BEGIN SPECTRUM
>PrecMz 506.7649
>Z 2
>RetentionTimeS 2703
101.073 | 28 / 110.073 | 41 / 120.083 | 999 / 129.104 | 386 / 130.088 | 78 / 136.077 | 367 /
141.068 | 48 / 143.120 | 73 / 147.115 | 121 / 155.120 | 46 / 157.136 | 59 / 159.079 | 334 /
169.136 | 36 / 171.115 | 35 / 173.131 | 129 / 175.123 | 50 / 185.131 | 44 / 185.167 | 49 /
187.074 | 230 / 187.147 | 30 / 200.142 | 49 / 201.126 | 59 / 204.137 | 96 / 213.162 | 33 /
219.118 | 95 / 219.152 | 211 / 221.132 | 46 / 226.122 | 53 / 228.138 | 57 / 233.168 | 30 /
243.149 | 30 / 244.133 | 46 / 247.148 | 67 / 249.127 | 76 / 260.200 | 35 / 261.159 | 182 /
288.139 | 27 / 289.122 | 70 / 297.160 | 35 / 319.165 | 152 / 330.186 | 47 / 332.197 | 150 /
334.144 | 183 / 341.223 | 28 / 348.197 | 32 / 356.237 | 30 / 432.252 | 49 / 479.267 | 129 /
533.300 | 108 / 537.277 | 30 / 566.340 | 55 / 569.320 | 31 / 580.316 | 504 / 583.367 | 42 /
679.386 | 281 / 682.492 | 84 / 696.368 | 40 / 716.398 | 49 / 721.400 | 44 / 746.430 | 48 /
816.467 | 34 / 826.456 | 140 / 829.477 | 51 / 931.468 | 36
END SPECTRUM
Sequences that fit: {"DAFVTFANK": 0.99}
Modifications: none
Elemental formula: C47H69N11O14
Calculated monoisotopic mass: 1011.5025 Da
Error: +12.5 ppm
Explained intensity: 65%
Cleavages seen: 7 of 8
Protein: Xylose-responsive transcription regulator, ROK family (C122C_1694, A0ABM9V7W9)
Location: 282-290
Protein's organism: Leuconostoc gasicomitatum
Measured neutral mass: 1011.515 Da
Ions assigned: imm. F at 120.08, y1-18 at 129.10, y1-17 at 130.09, y1 at 147.12, a2 at 159.08, int VT-28 at 173.13, b2 at 187.07, int VT at 201.13, int FV-28 at 219.15, int TF-28 at 221.13, y2-18 at 243.15, y2-17 at 244.13, int FV at 247.15, int TF at 249.13, y2 at 261.16, int FVT-18 at 330.19, y3 at 332.20, b3 at 334.14, int FVT at 348.20, y4 at 479.27, y5 at 580.32, y6 at 679.39, y7 at 826.46

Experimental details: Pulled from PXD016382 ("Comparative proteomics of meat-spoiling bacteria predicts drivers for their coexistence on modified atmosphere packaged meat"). Sample conditions: material: bacterial cells; medium: meat simulation medium; time: exponential growth phase. The digestion used trypsin. Recorded with HCD fragmentation (instrument: Q Exactive HF-X).